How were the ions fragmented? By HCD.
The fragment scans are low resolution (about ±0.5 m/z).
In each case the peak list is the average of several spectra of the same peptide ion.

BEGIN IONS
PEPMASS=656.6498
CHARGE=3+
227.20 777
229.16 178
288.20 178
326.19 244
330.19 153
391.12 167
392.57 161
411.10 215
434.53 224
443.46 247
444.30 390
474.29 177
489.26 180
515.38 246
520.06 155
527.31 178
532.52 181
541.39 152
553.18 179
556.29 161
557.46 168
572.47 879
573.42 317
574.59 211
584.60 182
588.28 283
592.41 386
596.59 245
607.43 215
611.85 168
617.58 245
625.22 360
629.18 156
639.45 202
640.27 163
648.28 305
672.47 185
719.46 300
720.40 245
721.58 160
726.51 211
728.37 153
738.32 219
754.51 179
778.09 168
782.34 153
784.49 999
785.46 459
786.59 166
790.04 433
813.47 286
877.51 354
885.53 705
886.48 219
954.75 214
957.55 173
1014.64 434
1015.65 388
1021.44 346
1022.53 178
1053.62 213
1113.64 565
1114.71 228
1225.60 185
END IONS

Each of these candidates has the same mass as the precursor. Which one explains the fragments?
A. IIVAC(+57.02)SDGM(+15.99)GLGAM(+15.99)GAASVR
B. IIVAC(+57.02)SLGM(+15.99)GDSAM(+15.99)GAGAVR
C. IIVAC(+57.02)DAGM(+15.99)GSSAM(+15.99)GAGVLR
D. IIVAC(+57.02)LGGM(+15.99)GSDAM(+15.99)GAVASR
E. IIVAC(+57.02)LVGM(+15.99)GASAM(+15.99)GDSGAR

Candidate C.

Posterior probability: 99%
Peaks accounted for: y2 at 288.20, y4 at 444.30, y5 at 515.38, y6 at 572.47, y7 at 719.46, y9 at 877.51, y11 at 1021.44, y13 at 1225.60, b2 at 227.20, b3 at 326.19, b5 at 557.46, b6 at 672.47, b13 2+ at 625.22, b8-H2O or b17-H2O 2+ at 782.34, y6 iso1 at 573.42, y11 iso1 at 1022.53